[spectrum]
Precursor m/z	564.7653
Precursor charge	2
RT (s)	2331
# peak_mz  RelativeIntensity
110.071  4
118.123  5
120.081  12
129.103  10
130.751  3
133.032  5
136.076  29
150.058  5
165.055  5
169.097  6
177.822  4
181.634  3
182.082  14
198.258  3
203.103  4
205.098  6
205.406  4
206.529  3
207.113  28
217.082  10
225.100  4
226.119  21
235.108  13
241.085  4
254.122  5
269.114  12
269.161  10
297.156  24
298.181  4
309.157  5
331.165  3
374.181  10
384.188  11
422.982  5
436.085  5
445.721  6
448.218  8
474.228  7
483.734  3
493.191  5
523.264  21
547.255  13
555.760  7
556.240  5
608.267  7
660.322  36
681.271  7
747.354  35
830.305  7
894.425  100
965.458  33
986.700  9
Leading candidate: YAFSHQRGY (confidence 99%)
Molecular formula: C52H69N15O14
Monoisotopic mass: 1127.5148 Da
Mass error: +1.1 ppm
Explained intensity: 59%
Backbone bonds with an ion: 7 of 8
Explained peaks: 894.425 [y7] | 660.322 [y5] | 747.354 [y6] | 965.458 [y8] | 136.076 [immonium Y] | 207.113 [a2] | 523.264 [y4] | 182.082 [y1] | 235.108 [b2] | 120.081 [immonium F] | 374.181 [y6^2] | 555.760 [precursor-18^2] | 474.228 [b8^2] | 445.721 [b7^2] | 225.100 [int SH] | 110.071 [immonium H]

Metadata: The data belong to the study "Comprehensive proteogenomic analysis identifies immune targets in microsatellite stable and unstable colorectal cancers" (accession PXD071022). Species of origin: Homo sapiens. Conditions of this sample: material: primary tumor tissue (large intestine); clinical group: colorectal adenocarcinoma; extract: HLA class I peptides (W6/32 immunoprecipitation). These are peptides measured without any protease digest. Measurements were performed with Orbitrap Ascend as the instrument.